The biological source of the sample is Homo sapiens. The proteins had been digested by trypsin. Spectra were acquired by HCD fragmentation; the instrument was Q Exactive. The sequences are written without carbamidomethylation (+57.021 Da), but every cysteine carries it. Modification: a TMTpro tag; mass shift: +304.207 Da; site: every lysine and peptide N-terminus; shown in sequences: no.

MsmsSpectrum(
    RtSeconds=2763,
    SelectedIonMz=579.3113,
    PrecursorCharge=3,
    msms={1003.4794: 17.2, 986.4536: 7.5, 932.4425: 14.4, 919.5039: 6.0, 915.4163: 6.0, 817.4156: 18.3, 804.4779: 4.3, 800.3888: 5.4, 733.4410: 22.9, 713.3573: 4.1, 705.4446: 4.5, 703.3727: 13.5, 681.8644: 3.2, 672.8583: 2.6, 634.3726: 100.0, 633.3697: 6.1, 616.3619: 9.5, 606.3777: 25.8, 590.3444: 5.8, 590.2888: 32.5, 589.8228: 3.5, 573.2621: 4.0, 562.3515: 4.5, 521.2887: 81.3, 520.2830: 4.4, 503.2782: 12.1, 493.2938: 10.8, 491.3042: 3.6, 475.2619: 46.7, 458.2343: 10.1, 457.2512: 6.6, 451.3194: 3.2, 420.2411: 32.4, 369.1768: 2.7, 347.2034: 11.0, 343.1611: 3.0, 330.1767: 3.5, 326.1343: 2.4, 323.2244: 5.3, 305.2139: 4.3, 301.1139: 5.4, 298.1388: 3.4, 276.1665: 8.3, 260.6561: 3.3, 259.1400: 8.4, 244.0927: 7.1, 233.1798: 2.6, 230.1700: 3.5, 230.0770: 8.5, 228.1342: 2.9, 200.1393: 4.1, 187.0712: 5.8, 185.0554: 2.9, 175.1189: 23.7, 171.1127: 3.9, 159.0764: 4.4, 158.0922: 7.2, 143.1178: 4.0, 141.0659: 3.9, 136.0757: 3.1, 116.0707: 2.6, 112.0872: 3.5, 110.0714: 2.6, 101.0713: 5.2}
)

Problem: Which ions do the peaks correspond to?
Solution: y1 at 175.1189 | y2 at 276.1665 | y3 at 347.2034 | y4 at 475.2619 | y5 at 590.2888 | y6 at 703.3727 | y7 at 817.4156 | y8 at 932.4425 | y9 at 1003.4794 | b1 at 420.2411 | b2 at 521.2887 | b3 at 634.3726 | b4 at 733.4410 | b5 at 804.4779 | b6 at 919.5039 | y1-NH3 at 158.0922 | y2-NH3 at 259.1400 | y3-NH3 at 330.1767 | y4-H2O at 457.2512 | y4-NH3 at 458.2343 | y5-NH3 at 573.2621 | y7-NH3 at 800.3888 | y8-NH3 at 915.4163 | y9-NH3 at 986.4536 | b2-H2O at 503.2782 | b3-H2O at 616.3619 | a2 at 493.2938 | a3 at 606.3777 | a4 at 705.4446 | internal-VA-CO at 143.1178 | internal-AD-CO at 159.0764 | internal-VA at 171.1127 | internal-AD at 187.0712 | internal-NL-CO at 200.1393 | internal-NL at 228.1342 | internal-DN at 230.0770 | internal-DQ at 244.0927 | internal-ADN at 301.1139 | internal-DNL at 343.1611 | Q immonium at 101.0713 | R-NH3 immonium at 112.0872 | whole tag at 305.2139

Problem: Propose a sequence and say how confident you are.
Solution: DTLVADNLDQATR (99%)

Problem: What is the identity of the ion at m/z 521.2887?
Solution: The peak at m/z 521.2887 comes from b2, that is, the first 2 residues (DT), charge 1+.

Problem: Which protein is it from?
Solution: Structural maintenance of chromosomes protein 4 (SMC4, Q9NTJ3), residues 714 to 726.

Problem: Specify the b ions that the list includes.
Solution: b1, b2, b3, b4, b5 and b6.